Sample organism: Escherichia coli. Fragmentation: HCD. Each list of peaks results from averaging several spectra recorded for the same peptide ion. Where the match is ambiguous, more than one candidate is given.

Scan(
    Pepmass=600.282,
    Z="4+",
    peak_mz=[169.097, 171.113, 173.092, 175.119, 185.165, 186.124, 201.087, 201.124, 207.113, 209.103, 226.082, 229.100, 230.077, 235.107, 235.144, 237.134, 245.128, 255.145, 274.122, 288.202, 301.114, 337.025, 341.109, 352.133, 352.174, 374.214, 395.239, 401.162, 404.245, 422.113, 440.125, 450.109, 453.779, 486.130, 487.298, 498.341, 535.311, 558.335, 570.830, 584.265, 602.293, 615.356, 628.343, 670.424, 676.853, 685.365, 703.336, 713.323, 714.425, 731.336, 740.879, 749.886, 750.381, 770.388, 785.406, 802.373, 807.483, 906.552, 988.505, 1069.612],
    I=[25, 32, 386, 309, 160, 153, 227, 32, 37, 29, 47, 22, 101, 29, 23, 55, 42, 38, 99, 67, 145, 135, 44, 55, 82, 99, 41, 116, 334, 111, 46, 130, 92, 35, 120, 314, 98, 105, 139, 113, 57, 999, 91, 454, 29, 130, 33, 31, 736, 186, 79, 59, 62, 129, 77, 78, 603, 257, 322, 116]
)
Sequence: AEGKS[Phospho]EFAENDAYVHATPLIR - firm
Matched intensity: 56%; Protein match: Dihydrolipoyllysine-residue acetyltransferase component of pyruvate dehydrogenase complex (aceF, P06959)
Ion assignments:
173.092: a2
175.119: y1
186.124: internal-GK
201.087: b2
207.113: internal-AY-CO
209.103: internal-HA
230.077: internal-ND
235.107: internal-AY
237.134: internal-VH
288.202: y2
301.114: internal-NDA
395.239: y7-H2O++
404.245: y7++
453.779: y8++
498.341: y4
535.311: y9++
570.830: y10++
584.265: b6-H3PO4
628.343: y11++
670.424: y6
676.853: y12-NH3++
685.365: y12++
731.336: b7-H3PO4
740.879: y13-H2O++
749.886: y13++
750.381: y13++ isotope
785.406: y14++
802.373: b8-H3PO4
807.483: y7
906.552: y8
1069.612: y9